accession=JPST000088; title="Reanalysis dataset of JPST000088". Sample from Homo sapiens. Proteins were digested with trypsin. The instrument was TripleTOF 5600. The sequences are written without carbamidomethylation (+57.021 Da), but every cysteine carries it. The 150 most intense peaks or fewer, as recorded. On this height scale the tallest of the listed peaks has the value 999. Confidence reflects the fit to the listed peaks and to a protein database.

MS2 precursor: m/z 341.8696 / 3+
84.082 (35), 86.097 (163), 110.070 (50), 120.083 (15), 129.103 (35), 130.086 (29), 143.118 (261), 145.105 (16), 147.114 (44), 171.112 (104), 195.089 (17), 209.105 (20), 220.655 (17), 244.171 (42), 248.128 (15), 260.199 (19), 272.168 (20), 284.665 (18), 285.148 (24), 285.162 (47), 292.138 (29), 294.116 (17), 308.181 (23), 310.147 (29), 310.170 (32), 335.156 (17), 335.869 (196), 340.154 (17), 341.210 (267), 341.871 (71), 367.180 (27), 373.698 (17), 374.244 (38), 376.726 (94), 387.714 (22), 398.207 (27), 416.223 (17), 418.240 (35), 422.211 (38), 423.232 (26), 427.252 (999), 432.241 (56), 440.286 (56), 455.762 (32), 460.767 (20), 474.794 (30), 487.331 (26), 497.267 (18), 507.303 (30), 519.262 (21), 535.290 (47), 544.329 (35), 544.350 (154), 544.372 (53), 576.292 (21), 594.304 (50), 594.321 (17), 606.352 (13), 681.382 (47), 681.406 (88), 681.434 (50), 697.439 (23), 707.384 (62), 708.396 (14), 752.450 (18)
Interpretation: GLTAHGINIK
Confidence in the match: secure
Mods: none | Molecular formula: C45H78N14O13 | Mass error: -0.3 ppm | Intensity explained: 65% | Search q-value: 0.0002 | Species: Homo sapiens | Order not fixed by the main ion series: G1-L2
Matched peaks: 147.114 [y1], 260.199 [y2], 374.244 [y3], 487.331 [y4], 244.171 [y4(2+)], 544.350 [y5], 681.406 [y6], 752.450 [y7], 376.726 [y7(2+)], 427.252 [y8(2+)], 171.112 [b2], 129.103 [y1-18], 130.086 [y1-17], 418.240 [y8-18(2+)], 474.794 [y9-18(2+)], 519.262 [b6-18], 373.698 [b8-18(2+)], 143.118 [a2], 335.869 [p-18(3+)], 341.871 [p(3+)], 195.089 [int. HG], 209.105 [int. AH], 84.082 [imm. K-17], 86.097 [imm. L/I], 110.070 [imm. H]